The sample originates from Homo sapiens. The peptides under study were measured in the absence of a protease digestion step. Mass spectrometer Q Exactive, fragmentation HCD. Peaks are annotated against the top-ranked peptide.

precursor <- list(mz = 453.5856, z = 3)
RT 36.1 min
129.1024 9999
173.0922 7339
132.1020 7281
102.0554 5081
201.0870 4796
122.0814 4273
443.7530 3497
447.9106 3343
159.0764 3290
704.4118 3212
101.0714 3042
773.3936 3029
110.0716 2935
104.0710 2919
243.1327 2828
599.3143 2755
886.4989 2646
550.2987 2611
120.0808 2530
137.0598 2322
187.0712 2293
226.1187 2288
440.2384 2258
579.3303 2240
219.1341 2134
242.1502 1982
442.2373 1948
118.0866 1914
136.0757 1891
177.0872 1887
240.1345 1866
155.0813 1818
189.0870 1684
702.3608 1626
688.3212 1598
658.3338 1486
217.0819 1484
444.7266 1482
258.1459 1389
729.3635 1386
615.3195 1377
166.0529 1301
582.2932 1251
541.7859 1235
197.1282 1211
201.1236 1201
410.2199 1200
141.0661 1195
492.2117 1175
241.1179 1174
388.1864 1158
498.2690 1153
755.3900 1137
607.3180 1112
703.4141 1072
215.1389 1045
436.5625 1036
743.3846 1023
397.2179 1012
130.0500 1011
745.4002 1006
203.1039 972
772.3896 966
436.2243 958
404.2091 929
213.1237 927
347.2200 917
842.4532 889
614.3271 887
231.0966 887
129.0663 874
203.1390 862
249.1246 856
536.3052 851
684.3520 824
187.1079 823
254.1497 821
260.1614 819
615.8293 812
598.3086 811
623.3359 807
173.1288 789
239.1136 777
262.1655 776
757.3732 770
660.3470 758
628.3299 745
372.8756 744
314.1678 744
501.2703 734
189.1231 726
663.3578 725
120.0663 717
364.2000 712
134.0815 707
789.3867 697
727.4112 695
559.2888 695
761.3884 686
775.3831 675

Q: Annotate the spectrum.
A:
- 132.1020: y1 +L
- 260.1614: y2 +Q
- 397.2179: y3 +H
- 498.2690: y4 +T
- 599.3143: y5 +T
- 727.4112: y6 +K
- 615.8293: y10(2+)
- 258.1459: b2 +KE
- 550.2987: b9(2+)
- 614.3271: b10(2+) +Q
- 242.1502: y2-18
- 243.1327: y2-17
- 582.2932: y5-17
- 607.3180: y10-17(2+)
- 240.1345: b2-18
- 241.1179: b2-17
- 388.1864: b3-17
- 501.2703: b4-17
- 615.3195: b5-17
- 541.7859: b9-17(2+)
- 447.9106: precursor-17(3+)
- 101.0714: immonium Q
- 102.0554: immonium E
- 110.0716: immonium H
- 120.0808: immonium F

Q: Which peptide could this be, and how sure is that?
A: KEFLNKTTHQL
Reliability: 0.99
Other possibilities: none in contention

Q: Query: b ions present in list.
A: b2, b9 and b10.

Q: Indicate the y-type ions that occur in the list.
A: y1, y2, y3, y4, y5, y6 and y10.

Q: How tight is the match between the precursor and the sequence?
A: The mass error is -0.3 ppm, as the calculated m/z is 453.5857.

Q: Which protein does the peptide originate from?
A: Trafficking protein particle complex subunit 11 (TRAPPC11, Q7Z392), residues 211 to 221.